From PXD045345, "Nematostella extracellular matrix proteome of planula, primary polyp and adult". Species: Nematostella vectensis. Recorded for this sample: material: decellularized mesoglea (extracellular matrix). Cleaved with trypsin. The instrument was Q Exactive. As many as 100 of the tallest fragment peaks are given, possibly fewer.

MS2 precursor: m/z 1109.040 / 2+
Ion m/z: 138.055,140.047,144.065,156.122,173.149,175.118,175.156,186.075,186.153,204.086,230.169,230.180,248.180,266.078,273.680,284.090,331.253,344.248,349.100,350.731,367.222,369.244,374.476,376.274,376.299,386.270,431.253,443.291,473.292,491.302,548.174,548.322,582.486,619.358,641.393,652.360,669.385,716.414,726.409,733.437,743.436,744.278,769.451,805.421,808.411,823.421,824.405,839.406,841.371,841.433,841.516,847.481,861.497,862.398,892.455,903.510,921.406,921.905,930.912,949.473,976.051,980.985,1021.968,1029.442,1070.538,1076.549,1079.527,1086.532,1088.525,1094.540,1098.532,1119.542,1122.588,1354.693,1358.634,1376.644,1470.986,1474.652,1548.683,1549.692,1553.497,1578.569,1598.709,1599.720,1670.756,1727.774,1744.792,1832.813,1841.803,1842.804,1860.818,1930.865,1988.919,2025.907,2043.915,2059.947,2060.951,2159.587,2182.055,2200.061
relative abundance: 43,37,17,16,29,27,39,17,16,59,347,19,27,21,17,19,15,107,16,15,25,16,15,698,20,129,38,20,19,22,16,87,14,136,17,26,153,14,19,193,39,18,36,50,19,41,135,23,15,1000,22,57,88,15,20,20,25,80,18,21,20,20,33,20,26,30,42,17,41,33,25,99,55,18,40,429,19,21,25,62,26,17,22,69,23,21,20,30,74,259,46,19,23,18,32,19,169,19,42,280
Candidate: (+229.16)-RGPEGDP(+15.99)GSP(+15.99)GGSGEAGDK(+229.16) (more likely than not)
Measured neutral mass: 2216.065 Da
Peak labels: 841.43 -> b6, 376.27 -> y1, 1376.64 -> y13, 230.17 -> tag ion, 669.39 -> b4, 619.36 -> y4, 824.41 -> b6-NH3, 386.27 -> b1, 1119.54 -> y10, 548.32 -> y3, 1841.80 -> b18, 805.42 -> y6, 823.42 -> b6-H2O, 1358.63 -> y13-H2O, 652.36 -> b4-NH3, 1070.54 -> a9, 1098.53 -> b9, 921.41 -> b18^2+, 1548.68 -> y15, 1598.71 -> b15, 491.30 -> y2, 949.47 -> y8, 1474.65 -> y14-NH3, 443.29 -> b2, 892.46 -> y7, 473.29 -> y2-H2O, 726.41 -> b5, 641.39 -> a4